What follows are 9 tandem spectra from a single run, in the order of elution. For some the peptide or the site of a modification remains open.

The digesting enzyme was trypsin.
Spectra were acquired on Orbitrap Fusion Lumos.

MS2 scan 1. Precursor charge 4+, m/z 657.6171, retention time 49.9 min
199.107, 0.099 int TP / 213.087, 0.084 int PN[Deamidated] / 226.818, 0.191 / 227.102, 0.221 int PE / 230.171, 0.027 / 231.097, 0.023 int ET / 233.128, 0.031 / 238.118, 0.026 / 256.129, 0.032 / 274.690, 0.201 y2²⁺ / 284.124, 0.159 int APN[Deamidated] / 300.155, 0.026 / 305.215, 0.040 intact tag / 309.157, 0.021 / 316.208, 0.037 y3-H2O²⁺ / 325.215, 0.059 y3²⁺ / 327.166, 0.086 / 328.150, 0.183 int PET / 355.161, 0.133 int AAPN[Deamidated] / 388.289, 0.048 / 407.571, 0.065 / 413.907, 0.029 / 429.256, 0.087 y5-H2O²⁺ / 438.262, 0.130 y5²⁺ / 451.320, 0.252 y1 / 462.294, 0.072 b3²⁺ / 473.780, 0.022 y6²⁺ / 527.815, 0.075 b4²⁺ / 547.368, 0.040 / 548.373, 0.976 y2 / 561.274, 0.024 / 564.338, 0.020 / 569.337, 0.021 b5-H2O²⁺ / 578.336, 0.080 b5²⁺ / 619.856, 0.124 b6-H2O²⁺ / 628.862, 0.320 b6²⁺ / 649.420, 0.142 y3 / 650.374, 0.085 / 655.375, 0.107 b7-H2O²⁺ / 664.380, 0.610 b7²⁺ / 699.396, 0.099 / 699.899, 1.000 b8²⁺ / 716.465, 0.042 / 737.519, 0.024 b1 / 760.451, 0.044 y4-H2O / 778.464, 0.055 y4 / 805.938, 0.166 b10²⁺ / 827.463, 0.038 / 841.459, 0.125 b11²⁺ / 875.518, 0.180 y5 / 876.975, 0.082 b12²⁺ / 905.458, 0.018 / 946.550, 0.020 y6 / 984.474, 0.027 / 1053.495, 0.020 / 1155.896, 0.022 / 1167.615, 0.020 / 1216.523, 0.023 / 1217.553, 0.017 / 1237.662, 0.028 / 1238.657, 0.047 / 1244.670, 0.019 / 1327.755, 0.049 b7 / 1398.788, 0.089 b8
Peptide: [TMTpro]-K[TMTpro]GEMTTAAPN[Deamidated]AAPETPK[TMTpro]
Posterior probability: 95%
Calculated monoisotopic mass: 2626.4458 Da; Source protein: FecR protein domain-containing protein (Bd2642, Q6MJX4)

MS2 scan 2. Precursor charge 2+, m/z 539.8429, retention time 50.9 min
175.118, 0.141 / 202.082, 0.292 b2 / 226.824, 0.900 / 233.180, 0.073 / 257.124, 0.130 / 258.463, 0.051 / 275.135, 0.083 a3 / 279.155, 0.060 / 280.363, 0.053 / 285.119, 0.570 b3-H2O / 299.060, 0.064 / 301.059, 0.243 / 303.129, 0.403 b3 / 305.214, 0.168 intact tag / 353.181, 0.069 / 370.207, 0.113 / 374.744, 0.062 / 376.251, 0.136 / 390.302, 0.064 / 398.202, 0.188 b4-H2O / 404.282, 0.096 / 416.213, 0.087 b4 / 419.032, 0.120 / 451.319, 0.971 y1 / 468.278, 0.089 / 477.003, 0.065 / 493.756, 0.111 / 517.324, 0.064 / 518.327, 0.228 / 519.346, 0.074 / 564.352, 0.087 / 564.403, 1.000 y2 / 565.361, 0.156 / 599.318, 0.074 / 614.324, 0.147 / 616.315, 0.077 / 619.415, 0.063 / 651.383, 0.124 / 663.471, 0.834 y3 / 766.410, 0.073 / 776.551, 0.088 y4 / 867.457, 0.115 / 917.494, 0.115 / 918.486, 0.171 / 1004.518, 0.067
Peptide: SNTIVLK[TMTpro]
Posterior probability: 98%
Calculated monoisotopic mass: 1077.6718 Da

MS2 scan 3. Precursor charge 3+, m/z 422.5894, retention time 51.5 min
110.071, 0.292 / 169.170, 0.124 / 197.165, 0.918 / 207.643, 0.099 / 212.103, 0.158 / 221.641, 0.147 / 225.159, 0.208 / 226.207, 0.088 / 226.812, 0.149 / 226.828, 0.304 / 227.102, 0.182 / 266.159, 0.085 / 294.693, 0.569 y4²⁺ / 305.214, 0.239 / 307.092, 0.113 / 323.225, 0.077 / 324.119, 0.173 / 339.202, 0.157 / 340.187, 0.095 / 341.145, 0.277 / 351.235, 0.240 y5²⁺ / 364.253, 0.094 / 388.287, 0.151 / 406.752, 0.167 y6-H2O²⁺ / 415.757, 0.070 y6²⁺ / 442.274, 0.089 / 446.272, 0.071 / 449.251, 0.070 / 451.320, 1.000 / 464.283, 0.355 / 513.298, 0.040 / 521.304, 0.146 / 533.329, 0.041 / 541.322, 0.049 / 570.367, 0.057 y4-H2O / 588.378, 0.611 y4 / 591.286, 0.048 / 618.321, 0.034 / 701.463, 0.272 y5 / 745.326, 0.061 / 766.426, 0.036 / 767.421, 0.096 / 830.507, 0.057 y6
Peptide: [TMTpro]-EELTRRR at M+2
Posterior probability: 75%
Lower-ranked matches: anything else (confidence 25%)

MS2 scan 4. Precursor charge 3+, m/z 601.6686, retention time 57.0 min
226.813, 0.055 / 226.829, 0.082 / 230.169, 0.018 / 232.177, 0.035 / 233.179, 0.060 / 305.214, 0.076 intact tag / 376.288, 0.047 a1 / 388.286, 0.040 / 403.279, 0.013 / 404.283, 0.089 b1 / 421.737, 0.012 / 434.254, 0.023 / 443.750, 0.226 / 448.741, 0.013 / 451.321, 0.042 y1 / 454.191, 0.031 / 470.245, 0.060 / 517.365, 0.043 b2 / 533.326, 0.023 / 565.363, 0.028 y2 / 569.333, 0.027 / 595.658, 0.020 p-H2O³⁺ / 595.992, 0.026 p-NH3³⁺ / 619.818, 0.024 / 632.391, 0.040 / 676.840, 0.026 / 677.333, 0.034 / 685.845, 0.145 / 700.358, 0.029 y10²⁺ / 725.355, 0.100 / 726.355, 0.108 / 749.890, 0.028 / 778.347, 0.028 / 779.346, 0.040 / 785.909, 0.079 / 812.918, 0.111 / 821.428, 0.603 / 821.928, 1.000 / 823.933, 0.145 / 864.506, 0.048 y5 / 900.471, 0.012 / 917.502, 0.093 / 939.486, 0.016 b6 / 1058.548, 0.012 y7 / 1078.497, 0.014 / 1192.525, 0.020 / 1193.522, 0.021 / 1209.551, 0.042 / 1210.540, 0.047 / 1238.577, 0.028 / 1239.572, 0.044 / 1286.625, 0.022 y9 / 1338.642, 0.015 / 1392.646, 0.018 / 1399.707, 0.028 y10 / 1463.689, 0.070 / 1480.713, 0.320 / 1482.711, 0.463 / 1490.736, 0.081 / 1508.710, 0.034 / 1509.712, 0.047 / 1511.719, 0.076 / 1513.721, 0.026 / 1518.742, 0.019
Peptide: [TMTpro]-VLNNGDLGENK[TMTpro] and a sodium ion in place of a proton (+21.982 Da), position not fixed by the fragments
Posterior probability: 40%
Lower-ranked matches: anything else (confidence 60%)

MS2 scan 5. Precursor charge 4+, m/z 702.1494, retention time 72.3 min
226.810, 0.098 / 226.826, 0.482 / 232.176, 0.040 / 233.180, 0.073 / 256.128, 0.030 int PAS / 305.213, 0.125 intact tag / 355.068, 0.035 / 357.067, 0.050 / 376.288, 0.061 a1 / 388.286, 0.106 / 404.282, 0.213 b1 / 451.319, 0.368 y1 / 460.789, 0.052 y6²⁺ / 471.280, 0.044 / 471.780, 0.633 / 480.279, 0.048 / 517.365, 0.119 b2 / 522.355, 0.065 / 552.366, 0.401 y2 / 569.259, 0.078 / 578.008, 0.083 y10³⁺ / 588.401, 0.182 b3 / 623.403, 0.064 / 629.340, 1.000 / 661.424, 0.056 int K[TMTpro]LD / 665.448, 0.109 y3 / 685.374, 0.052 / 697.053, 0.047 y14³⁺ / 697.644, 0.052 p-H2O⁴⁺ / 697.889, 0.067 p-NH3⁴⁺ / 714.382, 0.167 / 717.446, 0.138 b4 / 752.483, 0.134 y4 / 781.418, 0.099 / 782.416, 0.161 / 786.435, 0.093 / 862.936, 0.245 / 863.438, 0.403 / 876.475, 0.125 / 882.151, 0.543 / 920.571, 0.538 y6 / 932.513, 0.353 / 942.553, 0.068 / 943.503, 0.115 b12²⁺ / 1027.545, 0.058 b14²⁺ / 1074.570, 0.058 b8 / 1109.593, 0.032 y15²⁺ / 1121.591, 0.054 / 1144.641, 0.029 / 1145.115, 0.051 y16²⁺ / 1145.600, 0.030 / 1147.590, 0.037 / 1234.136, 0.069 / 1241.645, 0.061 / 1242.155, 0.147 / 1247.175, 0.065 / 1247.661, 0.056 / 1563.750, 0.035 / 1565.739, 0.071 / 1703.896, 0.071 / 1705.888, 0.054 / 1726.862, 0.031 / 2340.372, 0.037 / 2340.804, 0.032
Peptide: [TMTpro]-VLAEGNADEK[TMTpro]LDPASLTK[TMTpro] with a sodium ion in place of a proton (+21.982 Da) (unlocalised)
Posterior probability: 90%

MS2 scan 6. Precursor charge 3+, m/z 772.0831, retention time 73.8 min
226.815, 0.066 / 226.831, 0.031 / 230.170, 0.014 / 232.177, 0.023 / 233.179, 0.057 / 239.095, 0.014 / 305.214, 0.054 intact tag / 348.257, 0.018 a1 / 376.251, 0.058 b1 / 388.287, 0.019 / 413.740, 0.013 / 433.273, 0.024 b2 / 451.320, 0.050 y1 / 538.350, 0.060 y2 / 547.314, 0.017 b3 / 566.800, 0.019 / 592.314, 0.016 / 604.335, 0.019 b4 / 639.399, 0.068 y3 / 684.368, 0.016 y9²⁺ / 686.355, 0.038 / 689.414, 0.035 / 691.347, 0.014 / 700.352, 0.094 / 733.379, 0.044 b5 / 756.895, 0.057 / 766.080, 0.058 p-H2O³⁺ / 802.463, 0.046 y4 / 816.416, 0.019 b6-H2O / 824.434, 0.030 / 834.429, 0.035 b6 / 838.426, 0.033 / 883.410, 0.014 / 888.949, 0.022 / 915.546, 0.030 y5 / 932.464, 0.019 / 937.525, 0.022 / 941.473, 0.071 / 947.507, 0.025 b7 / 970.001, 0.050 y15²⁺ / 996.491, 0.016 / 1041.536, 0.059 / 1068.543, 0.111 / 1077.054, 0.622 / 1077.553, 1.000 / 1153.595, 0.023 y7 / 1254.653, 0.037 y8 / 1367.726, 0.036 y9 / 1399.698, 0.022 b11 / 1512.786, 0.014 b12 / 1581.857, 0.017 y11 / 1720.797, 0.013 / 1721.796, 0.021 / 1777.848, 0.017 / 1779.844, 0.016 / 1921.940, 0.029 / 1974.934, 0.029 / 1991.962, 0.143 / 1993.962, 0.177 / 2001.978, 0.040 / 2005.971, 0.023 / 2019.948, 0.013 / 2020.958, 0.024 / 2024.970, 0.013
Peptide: [TMTpro]-AGNGETILTSELYTSK[TMTpro], carrying a sodium ion in place of a proton (+21.982 Da) at an undetermined site
Posterior probability: 90%

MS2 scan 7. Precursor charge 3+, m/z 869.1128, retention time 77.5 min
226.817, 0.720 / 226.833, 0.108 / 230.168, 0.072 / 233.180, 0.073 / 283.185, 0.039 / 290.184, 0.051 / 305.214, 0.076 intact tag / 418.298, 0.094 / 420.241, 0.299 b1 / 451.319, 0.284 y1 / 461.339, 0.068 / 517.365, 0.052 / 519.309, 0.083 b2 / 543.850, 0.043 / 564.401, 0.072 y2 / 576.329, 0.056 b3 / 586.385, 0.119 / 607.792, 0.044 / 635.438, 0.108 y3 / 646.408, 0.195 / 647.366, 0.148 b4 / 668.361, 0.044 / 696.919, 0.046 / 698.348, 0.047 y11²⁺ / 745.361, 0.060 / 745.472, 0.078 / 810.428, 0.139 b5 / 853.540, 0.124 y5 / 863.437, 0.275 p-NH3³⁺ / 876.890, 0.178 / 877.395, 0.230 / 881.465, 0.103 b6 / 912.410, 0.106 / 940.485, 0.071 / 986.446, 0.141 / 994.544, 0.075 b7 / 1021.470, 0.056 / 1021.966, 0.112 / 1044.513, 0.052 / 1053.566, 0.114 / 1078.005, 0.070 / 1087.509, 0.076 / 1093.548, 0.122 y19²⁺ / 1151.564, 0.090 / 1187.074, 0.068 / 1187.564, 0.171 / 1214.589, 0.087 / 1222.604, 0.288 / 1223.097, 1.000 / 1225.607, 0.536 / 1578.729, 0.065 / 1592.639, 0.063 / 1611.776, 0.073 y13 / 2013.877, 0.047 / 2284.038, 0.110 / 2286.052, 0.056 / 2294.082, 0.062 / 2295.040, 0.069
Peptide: [TMTpro]-DVGAYALSESSSGSDAFALK[TMTpro] and a sodium ion in place of a proton (+21.982 Da), position not fixed by the fragments
Posterior probability: 90%
Source protein: Short/branched chain specific acyl-CoA dehydrogenase, mitochondrial (Bd1973, Q6MLN4)

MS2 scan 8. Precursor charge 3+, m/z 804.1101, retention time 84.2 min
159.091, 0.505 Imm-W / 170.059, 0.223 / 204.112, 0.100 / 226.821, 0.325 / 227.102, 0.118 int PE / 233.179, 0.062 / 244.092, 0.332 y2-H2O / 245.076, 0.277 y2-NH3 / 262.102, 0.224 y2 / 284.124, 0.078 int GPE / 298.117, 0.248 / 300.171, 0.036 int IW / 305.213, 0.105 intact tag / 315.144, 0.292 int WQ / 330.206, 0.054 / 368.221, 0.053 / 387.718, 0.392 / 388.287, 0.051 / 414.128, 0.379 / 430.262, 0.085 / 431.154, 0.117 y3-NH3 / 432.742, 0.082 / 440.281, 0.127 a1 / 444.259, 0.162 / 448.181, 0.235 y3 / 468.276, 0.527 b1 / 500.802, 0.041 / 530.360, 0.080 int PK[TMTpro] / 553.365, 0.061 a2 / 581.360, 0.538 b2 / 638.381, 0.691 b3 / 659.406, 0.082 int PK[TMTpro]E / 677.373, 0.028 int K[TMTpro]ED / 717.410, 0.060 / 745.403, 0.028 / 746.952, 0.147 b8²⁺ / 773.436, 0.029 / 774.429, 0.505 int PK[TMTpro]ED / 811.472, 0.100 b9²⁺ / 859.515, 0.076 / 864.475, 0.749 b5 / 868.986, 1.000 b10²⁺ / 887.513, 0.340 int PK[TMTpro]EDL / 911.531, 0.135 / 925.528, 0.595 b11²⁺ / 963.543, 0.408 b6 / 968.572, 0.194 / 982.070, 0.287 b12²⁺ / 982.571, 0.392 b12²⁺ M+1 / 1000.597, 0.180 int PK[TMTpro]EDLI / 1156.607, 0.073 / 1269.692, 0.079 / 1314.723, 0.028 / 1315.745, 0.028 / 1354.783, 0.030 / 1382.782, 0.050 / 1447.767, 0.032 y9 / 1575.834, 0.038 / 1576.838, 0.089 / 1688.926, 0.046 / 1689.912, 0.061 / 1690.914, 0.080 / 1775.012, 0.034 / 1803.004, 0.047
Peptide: [TMTpro]-YIGPEVPK[TMTpro]EDLIWQD
Posterior probability: 98%
Calculated monoisotopic mass: 2409.3077 Da

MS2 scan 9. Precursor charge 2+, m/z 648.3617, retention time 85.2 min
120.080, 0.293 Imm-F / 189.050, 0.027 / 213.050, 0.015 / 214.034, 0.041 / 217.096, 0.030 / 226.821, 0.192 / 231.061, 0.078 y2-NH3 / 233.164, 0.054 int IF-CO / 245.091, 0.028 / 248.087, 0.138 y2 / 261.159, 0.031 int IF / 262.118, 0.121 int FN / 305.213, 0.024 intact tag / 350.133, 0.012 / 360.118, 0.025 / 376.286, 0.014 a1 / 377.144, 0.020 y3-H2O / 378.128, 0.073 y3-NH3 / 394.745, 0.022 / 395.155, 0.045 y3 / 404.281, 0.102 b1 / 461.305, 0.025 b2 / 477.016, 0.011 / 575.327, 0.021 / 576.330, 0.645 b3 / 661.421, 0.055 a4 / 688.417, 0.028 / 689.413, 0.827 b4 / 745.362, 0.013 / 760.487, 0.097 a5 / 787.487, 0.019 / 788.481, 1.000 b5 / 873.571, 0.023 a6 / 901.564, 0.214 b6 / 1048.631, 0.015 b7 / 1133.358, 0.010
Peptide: [TMTpro]-VGDIVIFND
Posterior probability: 99%
Calculated monoisotopic mass: 1294.7094 Da